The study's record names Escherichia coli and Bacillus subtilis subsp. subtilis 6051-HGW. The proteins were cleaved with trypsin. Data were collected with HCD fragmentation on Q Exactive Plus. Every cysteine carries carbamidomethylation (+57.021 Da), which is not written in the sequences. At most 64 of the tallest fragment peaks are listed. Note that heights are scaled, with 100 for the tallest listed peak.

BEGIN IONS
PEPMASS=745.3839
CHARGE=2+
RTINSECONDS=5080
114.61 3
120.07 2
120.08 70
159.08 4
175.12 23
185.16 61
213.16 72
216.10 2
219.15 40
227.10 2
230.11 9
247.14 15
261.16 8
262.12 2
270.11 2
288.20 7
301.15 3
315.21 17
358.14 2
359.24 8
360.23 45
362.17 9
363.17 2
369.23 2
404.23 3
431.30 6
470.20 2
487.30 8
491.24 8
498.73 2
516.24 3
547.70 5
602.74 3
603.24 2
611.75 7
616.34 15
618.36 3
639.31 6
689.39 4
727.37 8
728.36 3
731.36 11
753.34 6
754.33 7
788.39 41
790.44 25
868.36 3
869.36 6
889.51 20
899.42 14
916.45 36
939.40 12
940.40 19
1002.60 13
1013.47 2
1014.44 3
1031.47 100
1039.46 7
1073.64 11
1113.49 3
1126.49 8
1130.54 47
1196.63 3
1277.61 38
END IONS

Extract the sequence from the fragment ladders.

Precursor neutral mass is 1488.753 Da (m/z 745.3839, charge state 2+).

Beginning at water plus a proton (19.018), read the y ions from the C-terminus:
y1 175.12: +156.10 = R
y2 288.20: +113.08 = L/I
y3 359.24: +71.04 = A
y4 487.30: +128.06 = Q
y5 616.34: +129.04 = E
y6 731.36: +115.02 = D
y7 788.39: +57.03 = G
y8 916.45: +128.06 = Q
y9 1031.47: +115.02 = D
y10 1130.54: +99.07 = V
y11 1277.61: +147.07 = F
Interval from the last y ion to the full peptide (MH+): 212.15 = a gap that may be L/I + V (this step gives no order)

With a proton (1.007) as the starting point, the b ladder from the N-terminus reads:
b2 213.16: +212.15 = a gap that may be L/I + V (this step gives no order)
b3 360.23: +147.07 = F

Combined: <gap 212.15>FVDQGDEQALR. These steps give only the mass of each gap. I and L are not distinguished.

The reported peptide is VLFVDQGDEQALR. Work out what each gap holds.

212.15: VL, 212.152 by calculation
The peptide's calculated mass is 1488.757 Da.

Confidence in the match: firm
Identified fragments:
120.08  imm(F)
175.12  y(1)+
185.16  a(2)+
213.16  b(2)+
219.15  internal FV-CO
247.14  internal FV
261.16  internal LF
288.20  y(2)+
359.24  y(3)+
360.23  b(3)+
362.17  internal FVD
487.30  y(4)+
516.24  y(9)++
616.34  y(5)+
639.31  y(11)++
731.36  y(6)+
788.39  y(7)+
899.42  y(8)-NH3+
916.45  y(8)+
1013.47  y(9)-H2O+
1014.44  y(9)-NH3+
1031.47  y(9)+
1130.54  y(10)+
1277.61  y(11)+
Likely also present: FGGTSVADFDAMNR (2+, m/z 744.33): b(3)+ 262.12, b(4)+ 363.17, y(4)+ 491.24, y(6)+ 753.34, y(7)+ 868.36, y(8)+ 939.40